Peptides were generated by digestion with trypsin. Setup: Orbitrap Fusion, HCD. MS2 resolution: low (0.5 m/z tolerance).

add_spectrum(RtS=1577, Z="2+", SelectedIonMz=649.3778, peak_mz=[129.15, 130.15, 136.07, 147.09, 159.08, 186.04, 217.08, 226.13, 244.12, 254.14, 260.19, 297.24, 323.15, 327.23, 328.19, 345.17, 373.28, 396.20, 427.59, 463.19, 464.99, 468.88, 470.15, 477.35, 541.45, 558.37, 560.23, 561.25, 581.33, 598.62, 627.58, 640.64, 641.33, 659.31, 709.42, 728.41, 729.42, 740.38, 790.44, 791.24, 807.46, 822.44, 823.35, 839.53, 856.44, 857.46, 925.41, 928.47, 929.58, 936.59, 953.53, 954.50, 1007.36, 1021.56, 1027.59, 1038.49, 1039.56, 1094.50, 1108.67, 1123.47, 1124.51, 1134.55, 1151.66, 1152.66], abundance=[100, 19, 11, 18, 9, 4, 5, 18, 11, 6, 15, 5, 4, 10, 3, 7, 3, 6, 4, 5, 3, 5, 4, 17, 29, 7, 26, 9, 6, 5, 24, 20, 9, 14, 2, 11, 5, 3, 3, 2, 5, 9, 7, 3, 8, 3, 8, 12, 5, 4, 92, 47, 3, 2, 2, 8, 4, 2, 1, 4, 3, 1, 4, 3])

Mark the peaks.
129.15 y(1)-18, 953.53 y(9), 954.50 y(9) isotope, 541.45 y(10)^2+, 640.64 parent-18^2+, 147.09 y(1), 477.35 y(9)^2+, 260.19 y(2), 728.41 y(7), 327.23 b(3)-18, 641.33 b(6), 1038.49 b(10), 856.44 y(8), 925.41 b(9), 558.37 y(5), 345.17 b(3), 217.08 b(2), 729.42 y(7) isotope, 936.59 y(9)-17, 1151.66 b(11), 1039.56 b(10) isotope, 740.38 b(7), 857.46 y(8) isotope, 1152.66 b(11) isotope, 373.28 y(3), 839.53 y(8)-17, 1021.56 b(10)-17, 1134.55 b(11)-17

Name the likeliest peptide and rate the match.
  TDKPQAVNALLK	almost certain

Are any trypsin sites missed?
Zero.

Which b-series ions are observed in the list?
b2, b3, b6, b7, b9, b10 and b11.

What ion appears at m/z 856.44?
m/z 856.44 is y(8): the last 8 residues (QAVNALLK), charge 1+.